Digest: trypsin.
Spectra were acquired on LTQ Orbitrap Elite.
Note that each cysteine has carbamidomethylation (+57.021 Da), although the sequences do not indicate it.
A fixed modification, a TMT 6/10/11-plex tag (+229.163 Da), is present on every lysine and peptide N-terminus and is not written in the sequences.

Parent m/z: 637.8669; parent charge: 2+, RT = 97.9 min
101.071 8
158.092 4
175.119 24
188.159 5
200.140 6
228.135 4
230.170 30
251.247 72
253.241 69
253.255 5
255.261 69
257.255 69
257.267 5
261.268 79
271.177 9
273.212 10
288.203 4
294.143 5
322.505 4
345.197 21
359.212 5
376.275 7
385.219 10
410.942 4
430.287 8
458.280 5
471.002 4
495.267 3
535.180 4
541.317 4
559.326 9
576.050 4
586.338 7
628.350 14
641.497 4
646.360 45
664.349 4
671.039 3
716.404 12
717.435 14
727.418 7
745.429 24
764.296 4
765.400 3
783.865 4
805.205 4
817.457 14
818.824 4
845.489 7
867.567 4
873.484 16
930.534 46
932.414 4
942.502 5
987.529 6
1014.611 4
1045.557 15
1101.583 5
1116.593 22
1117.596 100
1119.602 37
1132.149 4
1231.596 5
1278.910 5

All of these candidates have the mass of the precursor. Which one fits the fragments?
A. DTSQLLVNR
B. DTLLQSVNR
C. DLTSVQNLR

Option C, DLTSVQNLR. Ion matches (b and y): 3 for A, 5 for B and 12 for C.

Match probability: 99%
Interpreted peaks: 101.071 Imm-Q, 158.092 y(1)-NH3, 175.119 y(1), 230.170 cleaved tag, 271.177 y(2)-NH3, 288.203 y(2), 345.197 b(1), 385.219 y(3)-NH3, 430.287 a(2), 458.280 b(2), 541.317 b(3)-H2O, 559.326 b(3), 628.350 b(4)-H2O, 646.360 b(4), 716.404 y(6), 717.435 a(5), 727.418 b(5)-H2O, 745.429 b(5), 817.457 y(7), 845.489 a(6), 873.484 b(6), 930.534 y(8), 987.529 b(7)